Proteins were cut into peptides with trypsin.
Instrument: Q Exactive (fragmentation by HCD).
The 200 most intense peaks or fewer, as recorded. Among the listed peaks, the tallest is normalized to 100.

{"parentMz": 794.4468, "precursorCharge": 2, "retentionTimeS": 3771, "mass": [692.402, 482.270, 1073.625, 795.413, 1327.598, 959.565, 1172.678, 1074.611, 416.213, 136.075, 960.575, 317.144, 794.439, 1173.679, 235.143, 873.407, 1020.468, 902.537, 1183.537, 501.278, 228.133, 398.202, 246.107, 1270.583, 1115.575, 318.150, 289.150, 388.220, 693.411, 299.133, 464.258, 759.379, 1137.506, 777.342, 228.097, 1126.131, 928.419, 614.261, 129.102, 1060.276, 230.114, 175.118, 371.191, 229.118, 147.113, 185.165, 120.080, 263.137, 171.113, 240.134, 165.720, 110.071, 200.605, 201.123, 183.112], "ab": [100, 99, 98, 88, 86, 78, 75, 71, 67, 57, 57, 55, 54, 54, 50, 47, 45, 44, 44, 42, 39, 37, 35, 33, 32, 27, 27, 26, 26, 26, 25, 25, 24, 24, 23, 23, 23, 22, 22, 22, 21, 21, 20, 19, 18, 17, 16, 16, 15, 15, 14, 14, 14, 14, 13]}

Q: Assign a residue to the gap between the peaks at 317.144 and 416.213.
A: The distance between the peaks is 99.069, which fits the residue mass of valine (V), 99.068.

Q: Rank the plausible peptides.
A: STGAVVNGPIPLPTHK (99%)

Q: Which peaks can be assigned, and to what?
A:
147.113	y1
482.270	y4
692.402	y6
902.537	y8
959.565	y9
1172.678	y11
246.107	b3
317.144	b4
416.213	b5
129.102	y1-H2O
464.258	y4-H2O
228.097	b3-H2O
299.133	b4-H2O
398.202	b5-H2O
289.150	a4
388.220	a5
794.439	precursor^2
171.113	internal AV
228.133	internal GAV
230.114	internal TGA
110.071	imm(H)
318.150	b4 iso1
693.411	y6 iso1
960.575	y9 iso1
1173.679	y11 iso1

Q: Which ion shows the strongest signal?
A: The annotation at m/z 692.402 is y6, which stands for the last 6 residues (PLPTHK), charge 1+.

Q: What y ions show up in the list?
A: y1, y4, y6, y8, y9 and y11.

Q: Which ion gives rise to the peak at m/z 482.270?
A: The identity of the m/z 482.270 peak is y4: the last 4 residues (PTHK), charge 1+.